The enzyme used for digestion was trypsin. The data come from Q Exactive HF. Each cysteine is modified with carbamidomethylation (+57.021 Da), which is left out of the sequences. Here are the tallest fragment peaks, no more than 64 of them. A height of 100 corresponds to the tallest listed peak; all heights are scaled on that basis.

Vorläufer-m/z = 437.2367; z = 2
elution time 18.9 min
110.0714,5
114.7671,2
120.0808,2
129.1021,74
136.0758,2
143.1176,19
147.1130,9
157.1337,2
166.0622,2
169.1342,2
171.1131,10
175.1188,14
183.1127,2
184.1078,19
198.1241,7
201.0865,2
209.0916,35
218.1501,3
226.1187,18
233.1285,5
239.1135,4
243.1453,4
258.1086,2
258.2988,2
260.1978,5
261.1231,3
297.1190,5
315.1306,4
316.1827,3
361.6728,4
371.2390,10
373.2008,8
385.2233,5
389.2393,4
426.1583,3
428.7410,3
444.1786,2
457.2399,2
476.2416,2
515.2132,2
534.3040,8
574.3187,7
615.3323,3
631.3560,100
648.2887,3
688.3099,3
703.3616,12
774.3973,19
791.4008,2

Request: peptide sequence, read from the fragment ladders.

Charge 2+ and m/z 437.2367 put the neutral mass of the precursor at 872.459 Da.

Starting from water plus a proton (19.018), the y series reads from the C-terminus:
y1 147.1130: +128.0952 = K
y2 260.1978: +113.0848 = L/I
y3 389.2393: +129.0415 = E
y5 574.3187: +185.0794 = perhaps A + N, or G + Q (order unknown)
y6 703.3616: +129.0429 = E
y7 774.3973: +71.0357 = A
Spacing between the final y ion and MH+: 99.07 = V

The steps fix VAE{185.0794}ELK, where a mass stands for residues that they leave open. L stands for leucine or isoleucine, which have the same mass.

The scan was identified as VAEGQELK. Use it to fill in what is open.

185.0794: GQ, 185.080 by calculation
Calculated mass 872.460 Da; observed 872.459 Da.

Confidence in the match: 99%
Peak assignments: 147.1130: y1, 260.1978: y2, 389.2393: y3, 574.3187: y5, 703.3616: y6, 774.3973: y7, 171.1131: b2, 129.1021: y1-H2O, 143.1176: a2